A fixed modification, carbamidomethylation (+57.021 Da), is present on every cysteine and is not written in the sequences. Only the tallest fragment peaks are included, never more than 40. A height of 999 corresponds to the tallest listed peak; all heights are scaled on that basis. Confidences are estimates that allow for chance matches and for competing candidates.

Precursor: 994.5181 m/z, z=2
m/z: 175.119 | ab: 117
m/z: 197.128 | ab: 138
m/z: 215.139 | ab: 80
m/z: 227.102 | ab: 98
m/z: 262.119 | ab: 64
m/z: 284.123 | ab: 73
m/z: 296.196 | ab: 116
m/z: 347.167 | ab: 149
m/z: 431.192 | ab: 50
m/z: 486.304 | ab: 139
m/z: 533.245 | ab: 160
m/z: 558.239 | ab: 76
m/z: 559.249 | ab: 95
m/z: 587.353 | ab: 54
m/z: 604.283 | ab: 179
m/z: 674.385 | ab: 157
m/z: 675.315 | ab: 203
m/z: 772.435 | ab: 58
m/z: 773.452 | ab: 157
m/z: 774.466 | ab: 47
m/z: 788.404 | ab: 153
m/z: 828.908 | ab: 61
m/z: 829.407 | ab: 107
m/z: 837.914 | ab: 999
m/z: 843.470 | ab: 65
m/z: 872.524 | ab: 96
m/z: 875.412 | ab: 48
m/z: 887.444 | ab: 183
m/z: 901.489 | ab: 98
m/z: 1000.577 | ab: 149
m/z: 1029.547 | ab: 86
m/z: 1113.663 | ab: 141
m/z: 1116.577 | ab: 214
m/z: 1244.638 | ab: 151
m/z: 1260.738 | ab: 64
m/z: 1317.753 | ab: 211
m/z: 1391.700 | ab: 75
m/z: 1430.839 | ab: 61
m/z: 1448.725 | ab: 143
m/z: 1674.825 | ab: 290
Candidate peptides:
#1 LTVPEGFQSQLLAAWGDR 99%
Elemental formula: C90H138N24O27
Calculated mass: 1987.0163 Da
Explained intensity: 72%
Backbone bonds with an ion: 14 of 17
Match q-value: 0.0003
Observed mass: 1987.022 Da
Peak identities: 175.12 y1, 197.13 b2-18, 215.14 b2, 227.10 internal PE, 284.12 internal PEG, 296.20 b3-18, 347.17 y3, 431.19 internal PEGF, 533.25 y4, 559.25 internal PEGFQ, 604.28 y5, 675.32 y6, 788.40 y7, 828.91 y15-18^2, 829.41 y15-17^2, 837.91 y15^2, 887.44 y16^2, 901.49 y8, 1029.55 y9, 1116.58 y10, 1244.64 y11, 1391.70 y12, 1448.73 y13, 1674.83 y15

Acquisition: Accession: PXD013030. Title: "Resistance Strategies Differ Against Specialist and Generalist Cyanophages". Conditions of this sample: organism: Synechococcus; treatment: cyanophage infection. Protein cleavage by trypsin. The mass spectrometer used was Q Exactive, with HCD as the fragmentation method.